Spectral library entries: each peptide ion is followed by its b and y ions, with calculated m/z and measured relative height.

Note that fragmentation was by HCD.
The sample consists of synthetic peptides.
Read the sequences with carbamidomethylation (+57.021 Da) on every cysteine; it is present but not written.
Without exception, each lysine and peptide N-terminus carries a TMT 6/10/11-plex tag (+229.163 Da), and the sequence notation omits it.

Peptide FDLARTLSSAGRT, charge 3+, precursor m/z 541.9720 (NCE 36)
416.748	30	b5 2+
491.257	20	y5
492.266	90	b2
566.825	100	y11 2+
567.329	70	b8 2+
578.289	40	y6
605.350	20	b3
610.845	10	b9 2+
646.364	10	b10 2+
674.875	20	b11 2+
676.387	10	b4
691.373	20	y7
792.421	10	y8

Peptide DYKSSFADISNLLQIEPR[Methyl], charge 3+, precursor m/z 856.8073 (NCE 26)
189.135	16	y1
286.187	86	y2
345.197	8	b1
415.230	11	y3
476.779	8	b4 2+
528.314	11	y4
593.829	9	b6 2+
629.348	14	b7 2+
656.373	16	y5
686.861	100	b8 2+
743.403	33	b9 2+
769.457	21	y6
786.919	22	b10 2+
843.941	28	b11 2+
882.541	10	y7
900.483	53	b12 2+
957.025	31	b13 2+
996.584	9	y8
1021.054	19	b14 2+
1077.596	18	b15 2+
1083.616	20	y9
1112.612	7	y17 2+
1142.117	47	b16 2+
1196.700	22	y10

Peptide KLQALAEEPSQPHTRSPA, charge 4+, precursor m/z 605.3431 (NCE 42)
187.108	18	y2
274.140	5	y3
294.218	15	b1 2+
334.677	17	y6 2+
350.760	10	b2 2+
383.204	9	y7 2+
414.789	68	b3 2+
430.241	8	y4
450.308	96	b4 2+
506.850	100	b5 2+
531.289	32	y5
542.368	87	b6 2+
587.428	12	b1
606.889	93	b7 2+
668.347	21	y6
671.411	51	b8 2+
700.512	4	b2
719.937	4	b9 2+
765.400	56	y7
828.571	7	b3
893.459	2	y8
899.608	10	b4
980.491	4	y9
1012.692	5	b5
1077.544	5	y10
1083.729	3	b6
1212.772	3	b7
1341.814	2	b8